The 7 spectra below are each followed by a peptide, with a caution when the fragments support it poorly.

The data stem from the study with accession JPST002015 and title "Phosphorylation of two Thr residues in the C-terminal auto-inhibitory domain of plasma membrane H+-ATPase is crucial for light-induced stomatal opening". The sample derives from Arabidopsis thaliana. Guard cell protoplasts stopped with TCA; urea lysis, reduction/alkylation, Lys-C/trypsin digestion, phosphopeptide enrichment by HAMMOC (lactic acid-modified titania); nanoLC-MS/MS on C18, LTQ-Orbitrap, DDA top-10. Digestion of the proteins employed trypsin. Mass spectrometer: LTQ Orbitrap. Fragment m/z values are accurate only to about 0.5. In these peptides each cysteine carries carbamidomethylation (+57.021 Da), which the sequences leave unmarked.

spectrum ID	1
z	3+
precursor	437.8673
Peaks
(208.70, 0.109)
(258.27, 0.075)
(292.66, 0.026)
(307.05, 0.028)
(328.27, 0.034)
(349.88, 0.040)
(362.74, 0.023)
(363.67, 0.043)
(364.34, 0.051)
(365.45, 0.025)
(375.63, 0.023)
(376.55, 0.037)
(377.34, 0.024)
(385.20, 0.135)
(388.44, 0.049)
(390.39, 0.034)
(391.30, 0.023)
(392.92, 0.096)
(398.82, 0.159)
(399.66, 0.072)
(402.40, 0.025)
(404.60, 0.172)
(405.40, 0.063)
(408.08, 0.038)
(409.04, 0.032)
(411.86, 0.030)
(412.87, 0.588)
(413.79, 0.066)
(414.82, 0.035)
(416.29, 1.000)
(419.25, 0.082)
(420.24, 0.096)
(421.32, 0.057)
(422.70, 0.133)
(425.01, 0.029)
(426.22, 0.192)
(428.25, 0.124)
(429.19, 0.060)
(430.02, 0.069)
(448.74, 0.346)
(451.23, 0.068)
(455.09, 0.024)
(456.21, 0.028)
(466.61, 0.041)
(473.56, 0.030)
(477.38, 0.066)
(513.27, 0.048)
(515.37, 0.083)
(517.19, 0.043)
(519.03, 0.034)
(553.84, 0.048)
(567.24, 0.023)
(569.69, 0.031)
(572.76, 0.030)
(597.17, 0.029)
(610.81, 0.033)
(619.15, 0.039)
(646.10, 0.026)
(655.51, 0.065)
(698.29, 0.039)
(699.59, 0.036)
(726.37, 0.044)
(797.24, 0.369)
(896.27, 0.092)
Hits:
1) RMS(ph)ENVVPSGR 0.98
Intensity explained: 39%; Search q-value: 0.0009
Matched peaks: 416.29 (y(4)) | 208.70 (y(4)²⁺) | 515.37 (y(5)) | 258.27 (y(5)²⁺) | 455.09 (b(3)) | 698.29 (b(5)) | 797.24 (b(6)) | 896.27 (b(7)) | 448.74 (b(7)²⁺) | 420.24 (y(8)-H2O²⁺)

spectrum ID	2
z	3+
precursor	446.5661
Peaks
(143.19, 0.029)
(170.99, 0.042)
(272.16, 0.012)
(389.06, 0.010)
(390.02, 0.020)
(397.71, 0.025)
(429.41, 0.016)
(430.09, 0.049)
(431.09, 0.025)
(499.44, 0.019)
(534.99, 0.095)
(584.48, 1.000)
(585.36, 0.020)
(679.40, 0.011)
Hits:
1) AVVASITKES(ph)PR 0.75
2) AVVAS(ph)ITKESPR 0.10
Matched peaks (first sequence): 272.16 (y(2)) | 534.99 (y(9)²⁺) | 584.48 (y(10)²⁺) | 143.19 (a(2))

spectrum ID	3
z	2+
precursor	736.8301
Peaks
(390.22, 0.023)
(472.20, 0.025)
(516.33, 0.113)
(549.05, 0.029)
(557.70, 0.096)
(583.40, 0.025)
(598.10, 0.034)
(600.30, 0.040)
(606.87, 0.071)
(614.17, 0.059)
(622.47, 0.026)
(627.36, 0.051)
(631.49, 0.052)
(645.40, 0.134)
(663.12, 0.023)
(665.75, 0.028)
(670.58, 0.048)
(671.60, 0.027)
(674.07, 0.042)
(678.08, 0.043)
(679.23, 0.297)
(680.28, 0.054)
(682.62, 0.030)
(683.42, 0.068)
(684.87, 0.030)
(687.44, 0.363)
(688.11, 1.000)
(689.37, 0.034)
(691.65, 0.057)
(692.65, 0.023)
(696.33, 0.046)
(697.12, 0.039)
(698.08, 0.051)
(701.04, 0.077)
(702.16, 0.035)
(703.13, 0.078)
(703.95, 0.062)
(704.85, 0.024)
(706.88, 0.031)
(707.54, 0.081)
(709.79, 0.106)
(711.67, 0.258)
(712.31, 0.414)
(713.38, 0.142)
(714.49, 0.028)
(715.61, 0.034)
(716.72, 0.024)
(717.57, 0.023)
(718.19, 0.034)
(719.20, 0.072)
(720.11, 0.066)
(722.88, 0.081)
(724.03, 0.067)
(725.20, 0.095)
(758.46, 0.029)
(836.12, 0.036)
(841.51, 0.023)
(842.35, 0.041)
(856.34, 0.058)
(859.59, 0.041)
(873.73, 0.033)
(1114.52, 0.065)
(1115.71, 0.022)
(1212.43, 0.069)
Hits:
1) IFGGNQIEGS(ph)TNR 0.90
2) IFGGNQIEGST(ph)NR 0.10
Intensity explained: 44%; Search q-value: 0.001
Matched peaks (first sequence): 390.22 (y(3)) | 614.17 (y(5)) | 856.34 (y(7)) | 1212.43 (y(11)) | 859.59 (b(8)) | 516.33 (y(5)-H3PO4) | 645.40 (y(6)-H3PO4) | 725.20 (y(6)-H2O) | 758.46 (y(7)-H3PO4) | 1114.52 (y(11)-H3PO4) | 557.70 (y(11)-H3PO4²⁺) | 472.20 (b(5)-NH3) | 600.30 (b(6)-NH3) | 712.31 (b(7)-H2O) | 841.51 (b(8)-H2O) | 842.35 (b(8)-NH3) | 688.11 (prec-H3PO4²⁺) | 1115.71 (y(11)-H3PO4 13C)

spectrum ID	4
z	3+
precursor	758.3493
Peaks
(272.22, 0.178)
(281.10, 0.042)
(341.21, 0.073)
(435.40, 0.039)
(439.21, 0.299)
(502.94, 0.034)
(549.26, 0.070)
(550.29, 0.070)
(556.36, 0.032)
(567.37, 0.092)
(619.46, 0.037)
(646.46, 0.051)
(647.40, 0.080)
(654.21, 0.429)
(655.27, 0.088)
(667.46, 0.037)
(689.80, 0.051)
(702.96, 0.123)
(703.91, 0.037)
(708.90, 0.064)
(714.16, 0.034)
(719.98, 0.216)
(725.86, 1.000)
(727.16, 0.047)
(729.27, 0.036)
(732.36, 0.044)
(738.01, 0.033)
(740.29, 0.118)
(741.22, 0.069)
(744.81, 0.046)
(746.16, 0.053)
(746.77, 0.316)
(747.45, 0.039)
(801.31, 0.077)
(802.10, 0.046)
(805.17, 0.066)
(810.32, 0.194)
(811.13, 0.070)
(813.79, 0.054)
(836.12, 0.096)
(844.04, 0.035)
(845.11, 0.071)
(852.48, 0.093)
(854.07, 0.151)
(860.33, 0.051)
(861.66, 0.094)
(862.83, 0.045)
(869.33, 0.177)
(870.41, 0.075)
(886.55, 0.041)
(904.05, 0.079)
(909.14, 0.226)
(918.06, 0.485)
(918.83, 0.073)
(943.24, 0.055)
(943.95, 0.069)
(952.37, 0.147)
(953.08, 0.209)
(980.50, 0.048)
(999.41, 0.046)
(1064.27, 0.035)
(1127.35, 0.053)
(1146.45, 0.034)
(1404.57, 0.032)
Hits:
1) KEEFLIGSIEEESQSQS(ph)PR 0.99
Intensity explained: 71%; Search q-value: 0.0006
Matched peaks: 272.22 (y(2)) | 439.21 (y(3)) | 567.37 (y(4)) | 654.21 (y(5)) | 869.33 (y(7)) | 435.40 (y(7)²⁺) | 1127.35 (y(9)) | 813.79 (y(14)²⁺) | 943.95 (y(16)²⁺) | 647.40 (b(5)) | 1146.45 (b(10)) | 1404.57 (b(12)) | 702.96 (b(12)²⁺) | 746.77 (b(13)²⁺) | 810.32 (b(14)²⁺) | 854.07 (b(15)²⁺) | 918.06 (b(16)²⁺) | 341.21 (y(3)-H3PO4) | 549.26 (y(4)-H2O) | 550.29 (y(4)-NH3) | 556.36 (y(5)-H3PO4) | 852.48 (y(7)-NH3) | 980.50 (y(8)-H2O) | 719.98 (y(12)-H2O²⁺) | 861.66 (y(15)-H2O²⁺) | 886.55 (b(8)-H2O) | 909.14 (b(16)-H2O²⁺) | 952.37 (b(17)-H3PO4²⁺) | 725.86 (prec-H3PO4³⁺) | 655.27 (y(5) 13C)

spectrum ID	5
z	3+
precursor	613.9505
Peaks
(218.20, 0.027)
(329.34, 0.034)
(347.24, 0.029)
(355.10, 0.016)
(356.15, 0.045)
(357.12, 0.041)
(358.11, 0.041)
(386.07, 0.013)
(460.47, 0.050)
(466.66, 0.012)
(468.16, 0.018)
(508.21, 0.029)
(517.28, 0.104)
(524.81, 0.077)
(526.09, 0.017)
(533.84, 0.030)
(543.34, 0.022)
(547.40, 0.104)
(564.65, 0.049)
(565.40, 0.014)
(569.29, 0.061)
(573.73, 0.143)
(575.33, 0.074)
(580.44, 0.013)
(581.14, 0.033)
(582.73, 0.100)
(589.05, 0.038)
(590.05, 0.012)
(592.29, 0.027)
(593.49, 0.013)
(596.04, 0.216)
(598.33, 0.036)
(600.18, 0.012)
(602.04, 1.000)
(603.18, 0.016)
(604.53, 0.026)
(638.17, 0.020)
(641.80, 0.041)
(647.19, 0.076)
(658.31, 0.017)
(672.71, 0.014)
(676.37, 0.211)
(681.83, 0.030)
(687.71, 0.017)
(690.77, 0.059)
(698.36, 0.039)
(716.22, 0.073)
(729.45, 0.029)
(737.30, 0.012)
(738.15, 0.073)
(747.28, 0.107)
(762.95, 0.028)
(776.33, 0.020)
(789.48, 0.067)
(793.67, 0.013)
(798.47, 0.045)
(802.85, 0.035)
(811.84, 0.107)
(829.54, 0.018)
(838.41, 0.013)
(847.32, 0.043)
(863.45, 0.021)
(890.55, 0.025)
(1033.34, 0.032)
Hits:
1) HSLS(ph)VDGSSTLESIEAK 0.50
2) HS(ph)LSVDGSSTLESIEAK 0.45
Matched peaks (first sequence): 218.20 (y(2)) | 347.24 (y(3)) | 460.47 (y(4)) | 547.40 (y(5)) | 676.37 (y(6)) | 789.48 (y(7)) | 890.55 (y(8)) | 863.45 (b(8)) | 582.73 (b(11)²⁺) | 747.28 (b(14)²⁺) | 811.84 (b(15)²⁺) | 517.28 (b(10)-H2O²⁺) | 533.84 (b(11)-H3PO4²⁺) | 573.73 (b(11)-H2O²⁺) | 598.33 (b(12)-H3PO4²⁺) | 641.80 (b(13)-H3PO4²⁺) | 698.36 (b(14)-H3PO4²⁺) | 762.95 (b(15)-H3PO4²⁺) | 798.47 (b(16)-H3PO4²⁺)

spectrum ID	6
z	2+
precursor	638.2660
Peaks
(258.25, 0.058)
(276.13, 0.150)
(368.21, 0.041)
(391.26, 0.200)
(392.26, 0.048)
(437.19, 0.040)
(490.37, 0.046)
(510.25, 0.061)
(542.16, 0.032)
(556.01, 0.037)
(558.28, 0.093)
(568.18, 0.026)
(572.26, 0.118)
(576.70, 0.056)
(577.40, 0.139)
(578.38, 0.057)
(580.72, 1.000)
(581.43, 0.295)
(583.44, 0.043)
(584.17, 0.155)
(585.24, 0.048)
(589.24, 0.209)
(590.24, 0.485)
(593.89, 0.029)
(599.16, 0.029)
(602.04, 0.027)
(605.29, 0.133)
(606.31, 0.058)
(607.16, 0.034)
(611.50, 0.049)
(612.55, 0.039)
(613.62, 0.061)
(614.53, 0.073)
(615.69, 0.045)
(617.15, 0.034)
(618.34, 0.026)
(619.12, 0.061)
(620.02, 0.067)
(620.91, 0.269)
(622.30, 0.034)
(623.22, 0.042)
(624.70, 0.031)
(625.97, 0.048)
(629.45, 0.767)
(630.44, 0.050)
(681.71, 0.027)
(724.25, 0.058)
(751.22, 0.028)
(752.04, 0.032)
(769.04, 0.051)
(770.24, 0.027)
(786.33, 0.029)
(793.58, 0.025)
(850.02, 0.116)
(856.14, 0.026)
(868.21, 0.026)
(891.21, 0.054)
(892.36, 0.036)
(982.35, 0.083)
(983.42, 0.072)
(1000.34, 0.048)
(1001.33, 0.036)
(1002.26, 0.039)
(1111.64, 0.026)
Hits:
1) QQQS(ph)FSVDEK 0.95
Intensity explained: 31%; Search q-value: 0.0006
Matched peaks: 276.13 (y(2)) | 391.26 (y(3)) | 490.37 (y(4)) | 577.40 (y(5)) | 724.25 (y(6)) | 786.33 (b(6)) | 1000.34 (b(8)) | 258.25 (y(2)-H2O) | 368.21 (b(3)-NH3) | 982.35 (b(8)-H2O) | 589.24 (prec-H3PO4²⁺) | 629.45 (prec-H2O²⁺) | 392.26 (y(3) 13C) | 578.38 (y(5) 13C)

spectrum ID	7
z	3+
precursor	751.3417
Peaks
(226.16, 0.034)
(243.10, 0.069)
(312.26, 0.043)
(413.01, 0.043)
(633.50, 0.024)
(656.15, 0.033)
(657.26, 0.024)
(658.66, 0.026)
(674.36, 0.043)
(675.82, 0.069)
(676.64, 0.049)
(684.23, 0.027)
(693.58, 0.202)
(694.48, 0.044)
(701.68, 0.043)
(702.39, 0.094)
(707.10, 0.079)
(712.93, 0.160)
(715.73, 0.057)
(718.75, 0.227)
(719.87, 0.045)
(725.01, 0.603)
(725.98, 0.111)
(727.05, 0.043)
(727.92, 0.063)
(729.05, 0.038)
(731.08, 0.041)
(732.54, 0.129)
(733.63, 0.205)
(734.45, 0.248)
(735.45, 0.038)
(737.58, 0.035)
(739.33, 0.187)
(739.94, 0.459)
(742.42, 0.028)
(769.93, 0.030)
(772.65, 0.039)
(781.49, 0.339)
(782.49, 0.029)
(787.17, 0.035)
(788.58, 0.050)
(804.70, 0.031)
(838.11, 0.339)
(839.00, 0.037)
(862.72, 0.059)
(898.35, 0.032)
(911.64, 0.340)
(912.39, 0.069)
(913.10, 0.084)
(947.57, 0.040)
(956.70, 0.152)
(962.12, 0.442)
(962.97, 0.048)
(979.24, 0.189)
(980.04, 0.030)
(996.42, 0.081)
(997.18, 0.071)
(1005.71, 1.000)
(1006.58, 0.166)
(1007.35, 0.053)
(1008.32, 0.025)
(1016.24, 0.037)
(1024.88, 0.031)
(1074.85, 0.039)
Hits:
1) NQSTFLLPSAYDS(ph)DKVSDGK 0.40
2) NQSTFLLPSAYDSDKVS(ph)DGK 0.30
3) NQSTFLLPS(ph)AYDSDKVSDGK 0.20
Matched peaks (first sequence): 633.50 (y(6)) | 725.01 (y(13)²⁺) | 781.49 (y(14)²⁺) | 838.11 (y(15)²⁺) | 911.64 (y(16)²⁺) | 962.12 (y(17)²⁺) | 1005.71 (y(18)²⁺) | 243.10 (b(2)) | 898.35 (y(8)-NH3) | 675.82 (y(13)-H3PO4²⁺) | 732.54 (y(14)-H3PO4²⁺) | 913.10 (y(17)-H3PO4²⁺) | 956.70 (y(18)-H3PO4²⁺) | 996.42 (y(18)-H2O²⁺) | 226.16 (b(2)-NH3) | 674.36 (b(6)-NH3) | 718.75 (prec-H3PO4³⁺)